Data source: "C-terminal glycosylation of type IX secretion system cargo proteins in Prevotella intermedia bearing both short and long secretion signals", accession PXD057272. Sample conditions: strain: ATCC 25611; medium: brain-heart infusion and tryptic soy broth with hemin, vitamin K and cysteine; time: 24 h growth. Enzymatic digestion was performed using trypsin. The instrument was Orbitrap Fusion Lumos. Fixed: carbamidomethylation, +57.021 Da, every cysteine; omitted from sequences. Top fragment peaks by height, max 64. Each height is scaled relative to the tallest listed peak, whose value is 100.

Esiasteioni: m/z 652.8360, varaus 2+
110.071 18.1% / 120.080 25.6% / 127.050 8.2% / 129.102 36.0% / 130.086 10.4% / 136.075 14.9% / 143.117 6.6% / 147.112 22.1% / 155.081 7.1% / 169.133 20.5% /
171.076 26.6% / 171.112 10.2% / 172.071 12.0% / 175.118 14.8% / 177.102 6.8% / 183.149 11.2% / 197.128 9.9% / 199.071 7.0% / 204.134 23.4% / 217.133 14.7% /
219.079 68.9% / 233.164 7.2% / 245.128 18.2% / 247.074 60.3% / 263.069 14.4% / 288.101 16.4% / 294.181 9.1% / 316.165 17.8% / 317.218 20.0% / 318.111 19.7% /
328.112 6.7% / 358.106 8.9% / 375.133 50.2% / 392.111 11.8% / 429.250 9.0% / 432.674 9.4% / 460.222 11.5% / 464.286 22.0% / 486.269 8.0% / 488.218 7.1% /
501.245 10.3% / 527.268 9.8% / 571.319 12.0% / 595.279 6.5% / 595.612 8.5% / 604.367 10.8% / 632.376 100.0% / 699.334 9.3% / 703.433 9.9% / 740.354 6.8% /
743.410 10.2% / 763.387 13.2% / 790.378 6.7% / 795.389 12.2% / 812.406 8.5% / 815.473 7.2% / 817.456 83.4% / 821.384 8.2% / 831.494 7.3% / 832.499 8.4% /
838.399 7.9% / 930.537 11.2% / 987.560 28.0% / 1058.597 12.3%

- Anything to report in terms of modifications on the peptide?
  Modifications to report: none.

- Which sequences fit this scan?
  DMAGIGQPAFLGK
Estimated confidence: 0.99

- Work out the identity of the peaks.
  y1 at 147.112 | y2 at 204.134 | y3 at 317.218 | y4 at 464.286 | y6 at 632.376 | y8 at 817.456 | y9 at 930.537 | y10 at 987.560 | y11 at 1058.597 | b2 at 247.074 | b3 at 318.111 | b4 at 375.133 | b5 at 488.218 | y1-H2O at 129.102 | y1-NH3 at 130.086 | y7-NH3 at 743.410 | a2 at 219.079 | a5 at 460.222 | internal-GI-CO at 143.117 | internal-GI at 171.112 | internal-PAF at 316.165 | internal-PAFL at 429.250 | internal-PAFLG at 486.269 | immonium F at 120.080